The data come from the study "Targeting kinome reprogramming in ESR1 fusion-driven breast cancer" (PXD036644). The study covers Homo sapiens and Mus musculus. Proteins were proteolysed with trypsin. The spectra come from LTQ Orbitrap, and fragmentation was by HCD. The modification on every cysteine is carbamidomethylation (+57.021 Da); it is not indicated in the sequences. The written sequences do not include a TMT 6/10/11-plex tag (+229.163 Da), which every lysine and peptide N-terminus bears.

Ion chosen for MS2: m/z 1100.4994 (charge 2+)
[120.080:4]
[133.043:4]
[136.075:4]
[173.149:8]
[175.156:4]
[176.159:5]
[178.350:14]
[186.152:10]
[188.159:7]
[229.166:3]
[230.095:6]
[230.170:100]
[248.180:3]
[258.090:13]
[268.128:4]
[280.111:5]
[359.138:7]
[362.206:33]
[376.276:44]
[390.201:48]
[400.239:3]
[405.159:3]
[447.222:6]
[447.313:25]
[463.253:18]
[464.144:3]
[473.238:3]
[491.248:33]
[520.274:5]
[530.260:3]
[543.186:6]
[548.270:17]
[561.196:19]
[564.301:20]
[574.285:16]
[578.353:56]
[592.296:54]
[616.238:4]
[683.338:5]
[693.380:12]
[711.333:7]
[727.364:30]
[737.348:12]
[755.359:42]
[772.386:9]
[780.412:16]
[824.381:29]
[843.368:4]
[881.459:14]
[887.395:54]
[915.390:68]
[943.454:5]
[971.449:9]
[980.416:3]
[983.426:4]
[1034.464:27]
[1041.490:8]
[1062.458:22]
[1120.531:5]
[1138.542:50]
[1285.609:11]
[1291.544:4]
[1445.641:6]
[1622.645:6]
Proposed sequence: CTTYCFPCTSDMAK (high)
Elemental formula: C87[13C]8H148N20[15N]2O29S4; Calculated monoisotopic mass: 2198.9874 Da; Mass error: -1.5 ppm; Intensity explained: 83%; Cleavages seen: 13 of 13; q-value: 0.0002; Order not fixed by the main ion series: none
Fragment ions: y(1) = 376.276, y(2) = 447.313, y(3) = 578.353, y(4) = 693.380, y(5) = 780.412, y(6) = 881.459, y(7) = 1041.490, y(8) = 1138.542, y(9) = 1285.609, y(10) = 1445.641, b(1) = 390.201, b(2) = 491.248, b(3) = 592.296, b(4) = 755.359, b(5) = 915.390, b(6) = 1062.458, b(11) = 1622.645, y(8)-H2O = 1120.531, b(2)-H2O = 473.238, b(3)-H2O = 574.285, b(4)-H2O = 737.348, a(1) = 362.206, a(2) = 463.253, a(3) = 564.301, a(4) = 727.364, a(5) = 887.395, a(6) = 1034.464, int. PC-CO = 230.095, int. PC = 258.090, int. PCT = 359.138, int. CFP = 405.159, int. CTSD = 464.144, int. PCTSD = 561.196, immonium F = 120.080, immonium C(cam) = 133.043, immonium Y = 136.075, tag ion = 230.170